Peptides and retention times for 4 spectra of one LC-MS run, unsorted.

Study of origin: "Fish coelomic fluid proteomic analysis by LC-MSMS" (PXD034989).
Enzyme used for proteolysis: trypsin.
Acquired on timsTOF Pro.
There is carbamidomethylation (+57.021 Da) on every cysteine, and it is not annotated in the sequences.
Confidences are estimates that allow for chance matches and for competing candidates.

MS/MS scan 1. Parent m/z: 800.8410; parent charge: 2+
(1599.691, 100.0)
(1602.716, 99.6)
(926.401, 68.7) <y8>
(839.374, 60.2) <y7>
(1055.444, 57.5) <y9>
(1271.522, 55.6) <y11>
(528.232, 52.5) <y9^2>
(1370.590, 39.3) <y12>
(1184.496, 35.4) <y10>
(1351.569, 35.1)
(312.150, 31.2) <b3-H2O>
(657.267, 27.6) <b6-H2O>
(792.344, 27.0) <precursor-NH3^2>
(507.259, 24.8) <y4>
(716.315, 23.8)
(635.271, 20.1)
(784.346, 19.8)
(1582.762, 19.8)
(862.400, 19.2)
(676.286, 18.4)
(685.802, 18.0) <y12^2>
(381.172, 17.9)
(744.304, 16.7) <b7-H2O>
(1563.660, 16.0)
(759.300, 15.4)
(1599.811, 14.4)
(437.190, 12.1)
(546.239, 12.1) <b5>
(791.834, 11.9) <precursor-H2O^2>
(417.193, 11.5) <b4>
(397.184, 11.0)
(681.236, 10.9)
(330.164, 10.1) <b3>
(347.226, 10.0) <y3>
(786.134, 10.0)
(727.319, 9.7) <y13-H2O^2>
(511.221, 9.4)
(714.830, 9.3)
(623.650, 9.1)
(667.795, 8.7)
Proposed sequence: ETVSEESGQM[+15.9949]CLSK
Probability: 0.99
Recorded at 18.9 min

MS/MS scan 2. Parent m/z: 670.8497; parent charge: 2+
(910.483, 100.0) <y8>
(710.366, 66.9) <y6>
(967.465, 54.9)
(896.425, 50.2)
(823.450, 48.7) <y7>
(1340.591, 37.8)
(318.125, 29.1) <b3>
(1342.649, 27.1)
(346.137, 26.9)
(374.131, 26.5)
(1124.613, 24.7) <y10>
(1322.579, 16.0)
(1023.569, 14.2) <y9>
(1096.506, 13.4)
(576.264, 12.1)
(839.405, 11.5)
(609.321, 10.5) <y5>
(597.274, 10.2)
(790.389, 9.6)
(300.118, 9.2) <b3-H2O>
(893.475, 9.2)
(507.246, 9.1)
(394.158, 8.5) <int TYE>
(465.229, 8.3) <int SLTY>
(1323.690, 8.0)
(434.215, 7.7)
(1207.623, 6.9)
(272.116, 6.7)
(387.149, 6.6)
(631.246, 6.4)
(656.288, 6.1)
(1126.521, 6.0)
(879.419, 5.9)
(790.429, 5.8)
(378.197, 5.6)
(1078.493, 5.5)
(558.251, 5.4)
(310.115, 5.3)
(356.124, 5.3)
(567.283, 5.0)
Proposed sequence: SETISLTYEIGK
Probability: 0.99
Probably co-isolated: WEEGELYVCR, charge 2, m/z 670.80; its peaks: y3 434.22, y4 597.27, y6 839.41, y7 896.43
Recorded at 57.2 min

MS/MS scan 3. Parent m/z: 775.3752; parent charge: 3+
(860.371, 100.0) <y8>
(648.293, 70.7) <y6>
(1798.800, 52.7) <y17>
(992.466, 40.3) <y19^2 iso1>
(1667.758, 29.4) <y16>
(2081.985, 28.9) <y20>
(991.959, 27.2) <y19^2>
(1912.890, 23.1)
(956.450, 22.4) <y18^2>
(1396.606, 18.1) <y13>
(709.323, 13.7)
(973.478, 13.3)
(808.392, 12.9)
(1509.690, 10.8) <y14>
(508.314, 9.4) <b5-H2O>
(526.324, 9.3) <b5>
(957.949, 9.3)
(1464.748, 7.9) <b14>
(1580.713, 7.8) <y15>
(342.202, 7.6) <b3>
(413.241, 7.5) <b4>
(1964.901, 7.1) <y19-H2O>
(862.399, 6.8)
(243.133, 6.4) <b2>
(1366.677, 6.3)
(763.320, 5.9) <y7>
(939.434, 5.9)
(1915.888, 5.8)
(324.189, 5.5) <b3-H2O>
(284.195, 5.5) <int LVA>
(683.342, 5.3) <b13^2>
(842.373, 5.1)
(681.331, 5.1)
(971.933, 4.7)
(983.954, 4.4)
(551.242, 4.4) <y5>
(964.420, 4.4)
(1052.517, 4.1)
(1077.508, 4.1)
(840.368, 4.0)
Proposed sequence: ELVALMSALHDGQVPDPSDSSR
Probability: 0.99
Recorded at 73.4 min

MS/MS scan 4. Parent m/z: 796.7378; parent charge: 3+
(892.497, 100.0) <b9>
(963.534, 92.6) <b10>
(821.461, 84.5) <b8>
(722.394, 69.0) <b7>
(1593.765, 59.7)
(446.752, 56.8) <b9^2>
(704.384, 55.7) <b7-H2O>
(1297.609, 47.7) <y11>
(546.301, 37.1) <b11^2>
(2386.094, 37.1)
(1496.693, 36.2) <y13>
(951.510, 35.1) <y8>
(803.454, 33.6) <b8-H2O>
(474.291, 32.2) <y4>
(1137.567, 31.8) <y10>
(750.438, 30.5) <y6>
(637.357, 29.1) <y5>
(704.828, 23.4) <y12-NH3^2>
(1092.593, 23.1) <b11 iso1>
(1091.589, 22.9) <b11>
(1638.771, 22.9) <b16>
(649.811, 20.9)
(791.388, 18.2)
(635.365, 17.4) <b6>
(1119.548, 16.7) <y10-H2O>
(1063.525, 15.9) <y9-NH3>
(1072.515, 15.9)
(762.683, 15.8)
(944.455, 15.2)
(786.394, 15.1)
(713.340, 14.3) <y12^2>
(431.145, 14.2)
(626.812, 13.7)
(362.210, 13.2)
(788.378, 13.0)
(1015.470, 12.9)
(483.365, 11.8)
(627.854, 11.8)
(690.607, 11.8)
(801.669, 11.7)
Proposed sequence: RPVPANSVAAQCGENSIYVEVK
Probability: 0.99
Recorded at 46.1 min